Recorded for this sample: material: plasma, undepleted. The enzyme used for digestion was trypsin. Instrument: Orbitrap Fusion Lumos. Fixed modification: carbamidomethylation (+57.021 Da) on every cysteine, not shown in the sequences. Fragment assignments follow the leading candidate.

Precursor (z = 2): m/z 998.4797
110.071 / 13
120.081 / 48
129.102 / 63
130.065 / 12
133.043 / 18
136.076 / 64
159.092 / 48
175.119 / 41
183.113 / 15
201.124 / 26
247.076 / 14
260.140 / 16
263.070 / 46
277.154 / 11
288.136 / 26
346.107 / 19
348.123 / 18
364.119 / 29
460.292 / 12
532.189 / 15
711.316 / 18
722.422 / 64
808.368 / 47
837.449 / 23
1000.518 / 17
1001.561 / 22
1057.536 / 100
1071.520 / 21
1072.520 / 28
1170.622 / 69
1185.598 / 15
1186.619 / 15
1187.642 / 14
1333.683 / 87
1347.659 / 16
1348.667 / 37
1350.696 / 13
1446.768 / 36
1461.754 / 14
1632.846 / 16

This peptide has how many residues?
Length: 16 residues.

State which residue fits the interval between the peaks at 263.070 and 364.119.
The spacing comes out at 101.049. That corresponds to threonine (T), residue mass 101.048.

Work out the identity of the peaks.
175.119 y1 +R, 460.292 y4 +TAL, 722.422 y6 +YV, 837.449 y7 +D, 1000.518 y8 +Y, 1057.536 y9 +G, 1170.622 y10 +L, 1333.683 y11 +Y, 1446.768 y12 +L, 1632.846 y13 +W, 263.070 b2 +M[Oxidation]D, 364.119 b3 +T, 346.107 b3-H2O, 532.189 b4-H2O, 183.113 int(VT-H2O), 201.124 int(VT), 260.140 int(TW-CO), 277.154 int(LY), 288.136 int(TW), 136.076 imm Y, 159.092 imm W

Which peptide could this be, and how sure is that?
{"M[Oxidation]DTWLYLGYDYVTALR": "99%"}

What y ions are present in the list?
y1, y4, y6, y7, y8, y9, y10, y11, y12 and y13.

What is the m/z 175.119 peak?
The ion observed at m/z 175.119 is y1. It represents the last residue (R), charge 1+.